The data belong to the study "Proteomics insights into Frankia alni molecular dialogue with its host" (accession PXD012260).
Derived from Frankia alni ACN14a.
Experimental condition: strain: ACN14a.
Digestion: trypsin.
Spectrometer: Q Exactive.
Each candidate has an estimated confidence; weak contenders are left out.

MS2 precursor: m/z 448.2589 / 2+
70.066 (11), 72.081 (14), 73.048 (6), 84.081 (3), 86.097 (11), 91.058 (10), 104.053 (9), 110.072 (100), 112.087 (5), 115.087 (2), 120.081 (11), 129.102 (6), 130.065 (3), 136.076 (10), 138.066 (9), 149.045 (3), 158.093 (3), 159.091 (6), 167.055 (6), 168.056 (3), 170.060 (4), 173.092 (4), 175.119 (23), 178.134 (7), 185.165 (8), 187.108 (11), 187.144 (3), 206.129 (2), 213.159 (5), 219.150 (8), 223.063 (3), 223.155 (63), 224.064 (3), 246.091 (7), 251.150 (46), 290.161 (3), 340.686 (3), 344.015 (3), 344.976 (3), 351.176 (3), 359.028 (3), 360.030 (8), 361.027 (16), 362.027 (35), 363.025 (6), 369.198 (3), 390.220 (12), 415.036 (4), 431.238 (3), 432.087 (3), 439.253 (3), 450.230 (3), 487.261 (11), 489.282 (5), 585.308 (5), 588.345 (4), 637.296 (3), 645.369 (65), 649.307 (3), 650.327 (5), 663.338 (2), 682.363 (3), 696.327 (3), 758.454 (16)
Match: HLGVTNVR, almost certain, 99%
Chemical formula: C38H66N14O11 | Error: -0.3 ppm | Backbone bonds with an ion: 5 of 7 | Source protein: Lipid/polyisoprenoid-binding YceI-like domain-containing protein (FRAAL3574, Q0RJU3) | Residues: 33-40 | Measured neutral mass: 894.503 Da
Ion assignments:
72.081 → imm. V
86.097 → imm. L/I
110.072 → imm. H
112.087 → imm. R-NH3
158.093 → y(1)-NH3
175.119 → y(1)
223.155 → a(2)
251.150 → b(2)
290.161 → b(3)-H2O
439.253 → precursor-H2O++
489.282 → y(4)
588.345 → y(5)
645.369 → y(6)
758.454 → y(7)